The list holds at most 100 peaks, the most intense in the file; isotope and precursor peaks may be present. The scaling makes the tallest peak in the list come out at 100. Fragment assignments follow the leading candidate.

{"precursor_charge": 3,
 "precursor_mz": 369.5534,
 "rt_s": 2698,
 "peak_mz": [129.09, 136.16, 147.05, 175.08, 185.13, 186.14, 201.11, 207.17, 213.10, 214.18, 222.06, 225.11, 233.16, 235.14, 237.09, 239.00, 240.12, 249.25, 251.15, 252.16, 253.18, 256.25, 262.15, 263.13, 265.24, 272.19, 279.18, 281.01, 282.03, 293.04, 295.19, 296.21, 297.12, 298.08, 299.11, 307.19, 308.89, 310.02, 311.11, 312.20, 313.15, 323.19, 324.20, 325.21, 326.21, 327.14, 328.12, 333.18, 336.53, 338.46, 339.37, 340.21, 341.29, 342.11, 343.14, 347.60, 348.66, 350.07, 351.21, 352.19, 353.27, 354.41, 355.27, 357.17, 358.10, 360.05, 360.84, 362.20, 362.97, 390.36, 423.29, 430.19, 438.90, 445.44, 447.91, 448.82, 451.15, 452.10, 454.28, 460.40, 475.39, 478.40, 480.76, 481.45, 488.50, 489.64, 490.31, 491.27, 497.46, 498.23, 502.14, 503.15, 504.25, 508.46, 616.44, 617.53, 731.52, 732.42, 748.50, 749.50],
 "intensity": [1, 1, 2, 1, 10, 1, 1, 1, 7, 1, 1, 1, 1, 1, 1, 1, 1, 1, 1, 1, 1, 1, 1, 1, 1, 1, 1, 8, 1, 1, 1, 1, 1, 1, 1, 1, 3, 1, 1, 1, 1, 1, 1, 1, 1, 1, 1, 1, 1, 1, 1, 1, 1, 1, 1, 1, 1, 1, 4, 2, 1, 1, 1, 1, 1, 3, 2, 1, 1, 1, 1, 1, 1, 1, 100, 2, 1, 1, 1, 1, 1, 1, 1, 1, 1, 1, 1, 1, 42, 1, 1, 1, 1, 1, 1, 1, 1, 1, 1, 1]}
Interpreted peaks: y5^2+ 308.89, y7^2+ 447.91, y8^2+ 497.46, b2 213.10, a2 185.13
Suggested sequence: IVYDLLKDK
Est. probability: 0.99
Other candidates: none found
Modifications: none; Share of listed intensity explained: 71%; Measured neutral mass: 1105.638 Da

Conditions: Proteolysis was carried out with trypsin. Note that the data were acquired on LTQ Orbitrap Velos with CID fragmentation. Fragment masses are of low resolution, good to about 0.5 m/z.